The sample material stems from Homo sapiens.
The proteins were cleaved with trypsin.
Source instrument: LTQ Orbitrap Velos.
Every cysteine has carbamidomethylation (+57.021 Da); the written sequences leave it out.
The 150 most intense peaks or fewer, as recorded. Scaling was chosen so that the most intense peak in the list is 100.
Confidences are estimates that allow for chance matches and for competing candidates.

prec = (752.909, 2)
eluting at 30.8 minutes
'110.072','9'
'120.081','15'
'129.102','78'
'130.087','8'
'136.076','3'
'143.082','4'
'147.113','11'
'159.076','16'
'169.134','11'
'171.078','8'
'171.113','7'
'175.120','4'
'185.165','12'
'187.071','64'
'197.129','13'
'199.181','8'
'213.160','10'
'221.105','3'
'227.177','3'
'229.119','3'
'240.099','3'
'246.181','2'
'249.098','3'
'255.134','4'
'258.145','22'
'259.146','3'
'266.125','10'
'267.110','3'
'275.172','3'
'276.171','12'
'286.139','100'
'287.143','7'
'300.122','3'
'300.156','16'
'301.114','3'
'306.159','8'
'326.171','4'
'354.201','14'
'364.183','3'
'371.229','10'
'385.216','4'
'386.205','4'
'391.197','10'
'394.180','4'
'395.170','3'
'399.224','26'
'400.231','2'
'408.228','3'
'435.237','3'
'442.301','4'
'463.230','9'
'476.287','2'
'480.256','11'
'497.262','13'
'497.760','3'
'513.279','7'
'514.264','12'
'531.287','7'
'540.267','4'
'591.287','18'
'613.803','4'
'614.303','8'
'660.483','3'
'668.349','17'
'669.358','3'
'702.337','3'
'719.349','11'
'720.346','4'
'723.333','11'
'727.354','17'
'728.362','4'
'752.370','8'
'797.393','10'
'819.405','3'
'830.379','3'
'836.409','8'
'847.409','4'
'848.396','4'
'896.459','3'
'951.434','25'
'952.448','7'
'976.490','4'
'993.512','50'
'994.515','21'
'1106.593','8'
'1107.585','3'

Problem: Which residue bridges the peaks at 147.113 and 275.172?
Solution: Gap 128.059: glutamine (Q), residue mass 128.059.

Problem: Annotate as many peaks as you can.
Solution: 147.113 = y1 +K, 275.172 = y2 +Q, 531.287 = y4 +QQ, 668.349 = y5 +H, 797.393 = y6 +E, 896.459 = y7 +V, 993.512 = y8 +P, 497.262 = y8²⁺, 1106.593 = y9 +L, 187.071 = b2 +GE, 286.139 = b3 +V, 399.224 = b4 +L, 129.102 = y1-H2O, 130.087 = y1-NH3, 386.205 = y3-NH3, 513.279 = y4-H2O, 514.264 = y4-NH3, 976.490 = y8-NH3, 159.076 = a2, 258.145 = a3, 371.229 = a4, 169.134 = int. PV-CO, 185.165 = int. VL-CO, 197.129 = int. PV, 199.181 = int. LL-CO, 213.160 = int. VL, 227.177 = int. LL, 229.119 = int. EV, 249.098 = int. EH-H2O, 266.125 = int. HQ, 267.110 = int. EH, 326.171 = int. PVE, 395.170 = int. EHQ, 463.230 = int. PVEH, 591.287 = int. PVEHQ, 719.349 = int. PVEHQQ, 110.072 = immonium H, 259.146 = a3 13C, 287.143 = b3 13C, 400.231 = b4 13C, 497.760 = y8²⁺ 13C, 669.358 = y5 13C, 720.346 = int. PVEHQQ 13C, 994.515 = y8 13C

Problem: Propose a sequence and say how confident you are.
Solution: {"GEVLLPVEHQQQK": 0.99}